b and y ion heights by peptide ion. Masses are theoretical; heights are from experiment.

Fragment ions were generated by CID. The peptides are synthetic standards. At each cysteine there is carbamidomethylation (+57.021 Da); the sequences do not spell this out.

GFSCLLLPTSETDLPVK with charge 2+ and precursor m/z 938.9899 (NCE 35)
343.234(50) (y_3) / 456.318(30) (y_4) / 565.244(20) (b_5) / 672.393(20) (y_6) / 678.328(100) (b_6)
791.412(370) (b_7) / 793.429(20) (y_14(2+)) / 801.435(30) (y_7) / 836.945(20) (y_15(2+)) / 888.467(30) (y_8)
910.479(70) (y_16(2+)) / 989.515(20) (y_9) / 1086.568(999) (y_10) / 1199.652(280) (y_11) / 1205.587(10) (b_11)
1312.736(90) (y_12) / 1421.662(30) (b_13) / 1425.820(20) (y_13) / 1534.746(120) (b_14) / 1730.867(20) (b_16)

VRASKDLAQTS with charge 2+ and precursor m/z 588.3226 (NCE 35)
207.098(74) (y_2) / 256.177(259) (b_2) / 327.214(74) (b_3) / 329.188(37) (b_6(2+)) / 335.156(74) (y_3)
385.730(111) (b_7(2+)) / 414.246(259) (b_4) / 421.248(111) (b_8(2+)) / 485.277(740) (b_9(2+)) / 519.277(296) (y_5)
535.801(962) (b_10(2+)) / 538.788(111) (y_10(2+)) / 542.341(407) (b_5) / 657.368(888) (b_6) / 762.399(37) (y_7)
770.452(703) (b_7) / 841.489(999) (b_8) / 920.468(148) (y_9) / 969.548(333) (b_9)

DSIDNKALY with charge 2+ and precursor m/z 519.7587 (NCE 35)
182.081(370) (y_1) / 203.066(30) (b_2) / 295.165(90) (y_2) / 316.150(20) (b_3) / 418.729(110) (y_7(2+))
429.222(110) (b_8(2+)) / 431.177(30) (b_4) / 462.245(10) (y_8(2+)) / 494.297(20) (y_4) / 545.220(10) (b_5)
608.340(50) (y_5) / 673.315(30) (b_6) / 723.367(250) (y_6) / 744.352(170) (b_7) / 836.451(90) (y_7)
857.436(999) (b_8)

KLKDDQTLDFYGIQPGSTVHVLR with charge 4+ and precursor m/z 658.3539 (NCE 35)
242.186(40) (b_2) / 243.158(10) (b_4(2+)) / 262.669(30) (y_4(2+)) / 277.152(50) (b_7(3+)) / 288.203(50) (y_2)
300.671(20) (b_5(2+)) / 353.189(20) (b_9(3+)) / 362.727(20) (y_6(2+)) / 364.701(20) (b_6(2+)) / 370.281(10) (b_3)
387.271(60) (y_3) / 402.212(20) (b_10(3+)) / 402.903(10) (y_11(3+)) / 406.243(50) (y_7(2+)) / 415.224(40) (b_7(2+))
421.910(10) (y_12(3+)) / 434.754(30) (y_8(2+)) / 456.566(80) (b_11(3+)) / 471.766(130) (b_8(2+)) / 475.573(30) (b_12(3+))
476.265(110) (y_13(3+)) / 483.280(519) (y_9(2+)) / 485.308(70) (b_4) / 513.268(60) (b_13(3+)) / 524.330(100) (y_4)
525.288(100) (y_14(3+)) / 529.280(290) (b_9(2+)) / 547.309(130) (y_10(2+)) / 555.954(40) (b_14(3+)) / 563.630(50) (y_15(3+))
588.305(80) (b_15(3+)) / 600.335(110) (b_5) / 601.325(120) (y_16(3+)) / 602.814(310) (b_10(2+)) / 603.851(120) (y_11(2+))
607.312(50) (b_16(3+)) / 623.399(130) (y_5) / 632.362(999) (y_12(2+)) / 635.007(100) (y_17(3+)) / 636.323(150) (b_17(3+))
677.693(20) (y_18(3+)) / 684.346(350) (b_11(2+)) / 712.856(330) (b_12(2+)) / 713.894(809) (y_13(2+)) / 716.036(60) (y_19(3+))
724.446(100) (y_6) / 728.394(90) (b_6) / 748.715(60) (b_20(3+)) / 754.378(70) (y_20(3+)) / 769.398(290) (b_13(2+))
781.737(80) (b_21(3+)) / 787.428(410) (y_14(2+)) / 797.076(50) (y_21(3+)) / 811.478(90) (y_7) / 819.432(70) (b_22(3+))
829.441(100) (b_7) / 833.428(370) (b_14(2+)) / 834.771(220) (y_22(3+)) / 844.941(749) (y_15(2+)) / 868.500(60) (y_8)
881.954(30) (b_15(2+)) / 901.483(120) (y_16(2+)) / 942.525(70) (b_8) / 952.007(30) (y_17(2+)) / 965.553(559) (y_9)
1004.505(20) (b_18(2+)) / 1016.037(10) (y_18(2+)) / 1054.039(30) (b_19(2+)) / 1057.552(60) (b_9) / 1073.550(20) (y_19(2+))
1093.611(30) (y_10) / 1204.621(30) (b_10)

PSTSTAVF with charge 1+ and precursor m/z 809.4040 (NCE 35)
286.140(40) (b_3) / 373.172(30) (b_4) / 474.219(70) (b_5) / 545.257(490) (b_6) / 625.319(40) (y_6)
644.325(999) (b_7)

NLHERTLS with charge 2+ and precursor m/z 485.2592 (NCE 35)
228.134(30) (b_2) / 365.193(70) (b_3) / 371.696(999) (y_6(2+)) / 376.196(150) (b_6(2+)) / 428.238(70) (y_7(2+))
432.738(639) (b_7(2+)) / 476.283(839) (y_4) / 494.236(20) (b_4) / 605.325(190) (y_5) / 650.337(10) (b_5)
742.384(240) (y_6) / 751.385(30) (b_6)

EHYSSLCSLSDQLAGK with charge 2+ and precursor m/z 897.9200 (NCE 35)
267.109(129) (b_2) / 275.171(113) (y_3) / 388.255(145) (y_4) / 416.232(48) (y_8(2+)) / 430.172(306) (b_3)
459.748(32) (y_9(2+)) / 482.695(81) (b_8(2+)) / 516.314(306) (y_5) / 517.204(145) (b_4) / 539.763(48) (y_10(2+))
582.753(193) (b_10(2+)) / 596.306(64) (y_11(2+)) / 604.236(145) (b_5) / 631.341(210) (y_6) / 639.822(81) (y_12(2+))
640.267(64) (b_11(2+)) / 683.338(64) (y_13(2+)) / 704.296(129) (b_12(2+)) / 717.320(338) (b_6) / 718.373(774) (y_7)
760.838(97) (b_13(2+)) / 764.869(403) (y_14(2+)) / 796.357(161) (b_14(2+)) / 824.867(113) (b_15(2+)) / 831.457(370) (y_8)
833.399(886) (y_15(2+)) / 877.351(290) (b_7) / 918.489(644) (y_9) / 964.383(129) (b_8) / 1077.467(193) (b_9)
1078.520(999) (y_10) / 1164.499(113) (b_10) / 1191.604(419) (y_11) / 1278.636(548) (y_12) / 1279.526(516) (b_11)
1365.668(709) (y_13) / 1407.584(48) (b_12) / 1520.669(161) (b_13) / 1528.731(660) (y_14) / 1591.706(161) (b_14)
1648.727(129) (b_15)

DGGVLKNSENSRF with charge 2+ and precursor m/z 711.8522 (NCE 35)
230.077(70) (b_3) / 329.146(140) (b_4) / 409.219(30) (y_3) / 442.230(60) (b_5) / 491.241(80) (y_8(2+))
523.262(130) (y_4) / 547.783(230) (y_9(2+)) / 551.262(20) (b_11(2+)) / 570.325(30) (b_6) / 597.317(50) (y_10(2+))
625.828(140) (y_11(2+)) / 629.313(260) (b_12(2+)) / 652.305(70) (y_5) / 654.339(999) (y_12(2+)) / 684.367(140) (b_7)
739.337(190) (y_6) / 771.400(10) (b_8) / 853.380(799) (y_7) / 900.442(40) (b_9) / 981.475(320) (y_8)
1014.485(10) (b_10) / 1094.559(210) (y_9)

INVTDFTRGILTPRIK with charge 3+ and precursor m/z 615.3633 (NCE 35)
228.134(200) (b_2) / 307.703(20) (y_5(2+)) / 327.203(80) (b_3) / 364.245(30) (y_6(2+)) / 416.298(30) (y_3)
428.250(30) (b_4) / 449.298(10) (y_8(2+)) / 474.251(20) (b_8(2+)) / 502.762(50) (b_9(2+)) / 513.351(160) (y_4)
527.348(50) (y_9(2+)) / 543.277(40) (b_5) / 559.304(160) (b_10(2+)) / 577.872(160) (y_10(2+)) / 651.406(200) (y_11(2+))
666.370(50) (b_12(2+)) / 690.346(20) (b_6) / 708.920(320) (y_12(2+)) / 714.896(20) (b_13(2+)) / 727.482(290) (y_6)
759.444(979) (y_13(2+)) / 791.393(40) (b_7) / 792.946(20) (b_14(2+)) / 808.978(999) (y_14(2+)) / 840.567(20) (y_7)
849.489(50) (b_15(2+)) / 865.999(300) (y_15(2+)) / 897.588(40) (y_8) / 947.495(10) (b_8) / 1004.516(50) (b_9)
1117.600(40) (b_10)

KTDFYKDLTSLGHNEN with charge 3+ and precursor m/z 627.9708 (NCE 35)
230.150(25) (b_2) / 328.158(12) (b_5(2+)) / 342.159(25) (y_6(2+)) / 345.177(37) (b_3) / 376.146(37) (y_3)
385.675(25) (y_7(2+)) / 392.205(12) (b_6(2+)) / 436.199(25) (y_8(2+)) / 449.719(112) (b_7(2+)) / 492.245(75) (b_4)
492.741(37) (y_9(2+)) / 506.261(100) (b_8(2+)) / 513.205(100) (y_4) / 550.254(62) (y_10(2+)) / 556.785(362) (b_9(2+))
570.227(312) (y_5) / 600.301(150) (b_10(2+)) / 614.302(62) (y_11(2+)) / 655.309(150) (b_5) / 656.843(87) (b_11(2+))
683.311(150) (y_6) / 685.354(62) (b_12(2+)) / 695.833(50) (y_12(2+)) / 753.883(250) (b_13(2+)) / 769.368(262) (y_13(2+))
770.343(300) (y_7) / 783.404(112) (b_6) / 810.904(312) (b_14(2+)) / 826.881(212) (y_14(2+)) / 871.390(187) (y_8)
875.426(712) (b_15(2+)) / 877.405(999) (y_15(2+)) / 898.430(50) (b_7) / 984.474(87) (y_9) / 1011.515(25) (b_8)
1099.501(50) (y_10) / 1112.562(12) (b_9)

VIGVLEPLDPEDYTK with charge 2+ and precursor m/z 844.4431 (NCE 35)
270.181(40) (b_3) / 369.250(80) (b_4) / 482.334(60) (b_5) / 526.251(10) (y_4) / 539.259(20) (y_9(2+))
611.376(230) (b_6) / 708.429(10) (b_7) / 738.367(80) (y_13(2+)) / 752.346(180) (y_6) / 794.909(20) (y_14(2+))
821.513(40) (b_8) / 867.373(70) (y_7) / 936.540(110) (b_9) / 980.457(20) (y_8) / 1077.510(999) (y_9)
1206.552(330) (y_10) / 1277.662(10) (b_12) / 1319.637(320) (y_11) / 1440.726(20) (b_13) / 1475.726(30) (y_13)

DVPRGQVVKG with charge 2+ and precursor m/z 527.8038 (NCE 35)
204.134(130) (y_2) / 215.103(40) (b_2) / 303.203(50) (y_3) / 327.172(50) (b_6(2+)) / 376.706(40) (b_7(2+))
402.271(20) (y_4) / 420.756(370) (y_8(2+)) / 426.240(50) (b_8(2+)) / 468.257(80) (b_4) / 470.290(999) (y_9(2+))
490.288(90) (b_9(2+)) / 587.351(40) (y_6) / 653.337(200) (b_6) / 743.452(30) (y_7) / 752.405(310) (b_7)
840.505(120) (y_8) / 851.473(929) (b_8)

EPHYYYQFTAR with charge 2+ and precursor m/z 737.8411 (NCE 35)
494.272(20) (y_4) / 564.743(20) (b_8(2+)) / 622.331(20) (y_5) / 624.793(999) (y_9(2+)) / 673.320(270) (y_10(2+))
785.394(50) (y_6) / 948.457(110) (y_7) / 1111.521(60) (y_8)

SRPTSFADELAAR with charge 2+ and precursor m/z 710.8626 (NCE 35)
244.140(146) (b_2) / 246.156(22) (y_2) / 317.193(22) (y_3) / 430.277(270) (y_4) / 431.706(56) (b_8(2+))
442.241(11) (b_4) / 529.273(22) (b_5) / 552.770(56) (b_10(2+)) / 559.320(999) (y_5) / 588.288(34) (b_11(2+))
589.296(45) (y_11(2+)) / 623.807(101) (b_12(2+)) / 667.347(34) (y_12(2+)) / 674.347(56) (y_6) / 676.341(34) (b_6)
745.384(56) (y_7) / 747.378(45) (b_7) / 862.405(730) (b_8) / 892.452(56) (y_8) / 979.484(56) (y_9)
991.448(202) (b_9) / 1080.532(11) (y_10) / 1104.532(45) (b_10) / 1175.569(45) (b_11) / 1177.585(202) (y_11)
1246.606(123) (b_12)